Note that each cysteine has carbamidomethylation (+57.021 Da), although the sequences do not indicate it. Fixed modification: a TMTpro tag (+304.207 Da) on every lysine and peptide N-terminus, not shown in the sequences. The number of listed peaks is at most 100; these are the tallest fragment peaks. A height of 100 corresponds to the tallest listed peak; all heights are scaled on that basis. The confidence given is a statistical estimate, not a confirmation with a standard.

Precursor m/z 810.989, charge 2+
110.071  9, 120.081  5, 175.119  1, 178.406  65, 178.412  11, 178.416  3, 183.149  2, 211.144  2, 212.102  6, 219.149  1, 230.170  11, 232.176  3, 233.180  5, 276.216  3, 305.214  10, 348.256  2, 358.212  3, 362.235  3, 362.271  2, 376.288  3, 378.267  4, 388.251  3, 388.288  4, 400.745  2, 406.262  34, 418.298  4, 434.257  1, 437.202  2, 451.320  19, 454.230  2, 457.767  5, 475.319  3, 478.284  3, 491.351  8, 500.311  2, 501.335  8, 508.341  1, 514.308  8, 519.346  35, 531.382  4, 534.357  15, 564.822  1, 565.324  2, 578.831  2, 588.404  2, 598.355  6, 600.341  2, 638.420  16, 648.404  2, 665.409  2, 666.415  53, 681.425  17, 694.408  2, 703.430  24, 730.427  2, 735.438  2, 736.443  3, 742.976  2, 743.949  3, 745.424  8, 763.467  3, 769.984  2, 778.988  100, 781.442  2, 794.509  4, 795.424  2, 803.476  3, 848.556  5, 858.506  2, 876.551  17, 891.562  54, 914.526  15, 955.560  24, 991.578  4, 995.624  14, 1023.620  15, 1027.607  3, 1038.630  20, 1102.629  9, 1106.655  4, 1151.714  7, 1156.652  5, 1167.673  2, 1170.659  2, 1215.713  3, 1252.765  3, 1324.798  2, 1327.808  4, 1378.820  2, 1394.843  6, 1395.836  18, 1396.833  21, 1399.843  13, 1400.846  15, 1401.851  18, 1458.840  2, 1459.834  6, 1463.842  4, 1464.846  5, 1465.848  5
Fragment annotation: 120.081 -> F immonium | 305.214 -> cleaved tag | 358.212 -> int(IFP) | 378.267 -> a1 | 406.262 -> b1 | 451.320 -> y1 | 478.284 -> y5^2+ | 491.351 -> a2 | 501.335 -> b2-18 | 519.346 -> b2 | 534.357 -> y2-64 | 598.355 -> y2 | 638.420 -> a3 | 648.404 -> b3-18 | 666.415 -> b3 | 681.425 -> y3-64 | 745.424 -> y3 | 763.467 -> b4 | 778.988 -> precursor-64^2+ | 794.509 -> y4-64 | 848.556 -> a5 | 858.506 -> y4 | 876.551 -> b5 | 891.562 -> y5-64 | 955.560 -> y5 | 995.624 -> a6 | 1023.620 -> b6 | 1038.630 -> y6-64 | 1102.629 -> y6 | 1106.655 -> b7-64 | 1151.714 -> y7-64 | 1170.659 -> b7 | 1215.713 -> y7
Possible peptides:
1) TIFPLFM[Oxidation]K, near certain
Modifications: oxidation on M7
Elemental formula: C66[13C]14H127N11[15N]4O17S
Bond coverage: 7 of 7
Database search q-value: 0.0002

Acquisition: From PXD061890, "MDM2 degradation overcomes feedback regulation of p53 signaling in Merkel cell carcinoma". Sample species: Homo sapiens. Digestion enzyme: trypsin. Acquisition details: instrument Orbitrap Fusion Lumos, fragmentation HCD.